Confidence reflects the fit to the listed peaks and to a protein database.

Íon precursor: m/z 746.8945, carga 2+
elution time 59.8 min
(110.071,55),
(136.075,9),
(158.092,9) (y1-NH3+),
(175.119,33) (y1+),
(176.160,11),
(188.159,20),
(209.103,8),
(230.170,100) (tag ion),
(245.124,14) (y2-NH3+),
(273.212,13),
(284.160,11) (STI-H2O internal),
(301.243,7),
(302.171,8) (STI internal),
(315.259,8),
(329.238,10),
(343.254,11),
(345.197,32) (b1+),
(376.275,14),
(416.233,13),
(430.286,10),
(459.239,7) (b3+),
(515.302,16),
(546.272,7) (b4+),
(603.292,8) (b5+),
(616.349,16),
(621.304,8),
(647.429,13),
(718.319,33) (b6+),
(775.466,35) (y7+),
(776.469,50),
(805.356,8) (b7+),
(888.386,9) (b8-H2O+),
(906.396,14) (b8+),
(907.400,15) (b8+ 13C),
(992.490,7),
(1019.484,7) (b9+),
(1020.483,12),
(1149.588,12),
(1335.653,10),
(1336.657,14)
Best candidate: [+229.1629]-DGGSGN[+0.9840]STIIVSR
Certainty: confident, 99%
Formula: C58[13C]4H106N17[15N]O24; Calculated monoisotopic mass: 1491.7732 Da; Precursor error: +0.8 ppm; Intensity explained: 50%; Backbone bonds with an ion: 9 of 12; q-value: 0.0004; Measured neutral mass: 1491.774 Da

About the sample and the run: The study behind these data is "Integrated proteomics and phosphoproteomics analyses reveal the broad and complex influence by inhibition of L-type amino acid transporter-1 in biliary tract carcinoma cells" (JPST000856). This one is from Homo sapiens. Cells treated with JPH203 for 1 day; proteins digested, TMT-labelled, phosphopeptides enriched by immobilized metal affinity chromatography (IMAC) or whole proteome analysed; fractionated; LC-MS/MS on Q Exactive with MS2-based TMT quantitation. Sample conditions: strain: KKU-213; material: biliary tract cancer cells; extract: whole proteome. Protein digestion was performed with trypsin. Data were collected on Q Exactive.